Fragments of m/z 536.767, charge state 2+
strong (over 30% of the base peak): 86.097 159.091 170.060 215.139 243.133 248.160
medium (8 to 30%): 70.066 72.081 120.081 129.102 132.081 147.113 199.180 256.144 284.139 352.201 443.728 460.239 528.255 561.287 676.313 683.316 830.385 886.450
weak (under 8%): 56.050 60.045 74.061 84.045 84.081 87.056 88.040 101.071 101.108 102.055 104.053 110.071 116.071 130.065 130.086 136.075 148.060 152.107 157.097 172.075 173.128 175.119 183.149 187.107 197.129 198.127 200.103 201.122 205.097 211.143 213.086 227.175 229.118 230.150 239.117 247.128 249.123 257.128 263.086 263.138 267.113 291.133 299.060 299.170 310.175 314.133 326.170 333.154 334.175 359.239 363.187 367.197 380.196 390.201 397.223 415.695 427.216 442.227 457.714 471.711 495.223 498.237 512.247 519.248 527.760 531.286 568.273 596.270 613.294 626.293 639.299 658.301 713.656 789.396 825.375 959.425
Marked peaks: 70.066 (P immonium); 74.061 (T immonium); 84.081 (K-NH3 immonium); 86.097 (L/I immonium); 88.040 (D immonium); 101.108 (K immonium); 129.102 (y1-H2O); 130.086 (y1-NH3); 147.113 (y1); 159.091 (W immonium); 183.149 (int(PL-CO)); 201.122 (int(LD-CO)); 211.143 (int(PL)); 213.086 (int(PD)); 229.118 (int(LD)); 230.150 (y2-H2O); 248.160 (y2); 256.144 (a2); 284.139 (b2); 314.133 (int(DTP)); 326.170 (int(PLD)); 363.187 (y3); 397.223 (b3); 427.216 (int(PLDT)); 442.227 (y4-H2O); 443.728 (y8(2+)); 460.239 (y4); 512.247 (b4); 527.760 (p-H2O(2+)); 528.255 (p-NH3(2+)); 561.287 (y5); 613.294 (b5); 639.299 (int(PLDTPD)); 658.301 (y6-H2O); 676.313 (y6); 789.396 (y7); 825.375 (b7); 886.450 (y8)
Leading candidate: WPLDTPDTK
Match confidence: 0.99
Competing matches: none close
PTMs: none
Elemental formula: C49H73N11O16
Calculated monoisotopic mass: 1071.5237 Da
Intensity explained: 48%
Protein: asparagine synthase (glutamine-hydrolyzing) (CNAG_05425, J9VX68)
Location: 528-536
Taxon: Cryptococcus neoformans
Precursor neutral mass: 1071.519 Da
Residues whose order the peaks leave open: none

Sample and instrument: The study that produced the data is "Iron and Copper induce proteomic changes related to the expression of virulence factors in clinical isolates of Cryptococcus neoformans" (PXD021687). The sample originates from Cryptococcus neoformans VNI. Conditions of this sample: strain: clinical isolate 2807 (VNI); material: cytoplasmic protein extract of yeast cells; medium: minimal medium. Digestion: trypsin. Spectra from Q Exactive HF.